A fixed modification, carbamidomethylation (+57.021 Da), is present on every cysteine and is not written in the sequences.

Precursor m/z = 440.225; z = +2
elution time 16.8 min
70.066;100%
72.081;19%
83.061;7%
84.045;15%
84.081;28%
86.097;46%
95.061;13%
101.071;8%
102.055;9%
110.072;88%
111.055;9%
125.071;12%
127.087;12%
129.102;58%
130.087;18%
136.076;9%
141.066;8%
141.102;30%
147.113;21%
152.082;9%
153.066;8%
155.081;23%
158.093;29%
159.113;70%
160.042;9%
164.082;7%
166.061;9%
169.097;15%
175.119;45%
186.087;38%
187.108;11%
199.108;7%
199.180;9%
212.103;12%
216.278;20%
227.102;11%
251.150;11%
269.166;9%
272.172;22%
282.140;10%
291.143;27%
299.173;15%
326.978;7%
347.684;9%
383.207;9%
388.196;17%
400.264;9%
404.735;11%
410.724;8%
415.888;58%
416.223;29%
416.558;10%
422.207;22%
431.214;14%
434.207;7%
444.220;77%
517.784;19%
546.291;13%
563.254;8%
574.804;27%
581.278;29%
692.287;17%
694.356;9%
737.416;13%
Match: NAIHPGDR
ID confidence: high, 95%
Mods: none; Calculated monoisotopic mass: 878.4359 Da; Explained intensity: 42%; Bonds covered: 5 of 7; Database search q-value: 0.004; Measured neutral mass: 878.435 Da; Order taken from the database: P5-D7
Assigned peaks: 70.066 P immonium, 110.072 H immonium, 444.220 y4, 86.097 L/I immonium, 175.119 y1, 186.087 b2, 158.093 a2, 581.278 y5, 291.143 y5++, 155.081 internal-PG, 299.173 b3, 127.087 internal-PG-CO, 251.150 internal-IH, 694.356 y6, 383.207 y7++, 347.684 y6++

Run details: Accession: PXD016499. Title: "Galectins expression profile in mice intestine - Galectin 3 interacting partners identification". Sample species: Mus musculus. Sample conditions: strain: C57BL/6; material: jejunum enterocytes. The digesting enzyme was trypsin. Fragmentation used: HCD.